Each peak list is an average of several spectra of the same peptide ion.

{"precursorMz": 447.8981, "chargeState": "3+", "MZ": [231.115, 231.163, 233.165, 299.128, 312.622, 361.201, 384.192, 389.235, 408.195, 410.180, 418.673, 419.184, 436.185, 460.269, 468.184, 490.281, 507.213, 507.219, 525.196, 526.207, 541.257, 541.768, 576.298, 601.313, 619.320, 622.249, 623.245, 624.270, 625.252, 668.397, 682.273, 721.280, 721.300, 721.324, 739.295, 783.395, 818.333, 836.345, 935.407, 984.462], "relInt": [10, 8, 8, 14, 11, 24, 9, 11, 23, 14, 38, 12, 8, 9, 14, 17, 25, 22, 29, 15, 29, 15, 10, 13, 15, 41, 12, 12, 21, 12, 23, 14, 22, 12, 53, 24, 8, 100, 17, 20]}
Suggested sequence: FLPGGSHADVDVK, high
Mods: none; Molecular formula: C60H92N16O19; Explained intensity: 17%; Residues the ladder does not order: F1-L2, G4-S6, H7-A8, D11-K13
Labelled peaks:
y3: 361.20
y4: 460.27
y7: 783.40
y10: 984.46
y11 2+: 541.26
b8 2+: 384.19
a2: 233.17
y11 2+ M+1: 541.77

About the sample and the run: The specimen is from Zea mays. The fragments were produced by CID.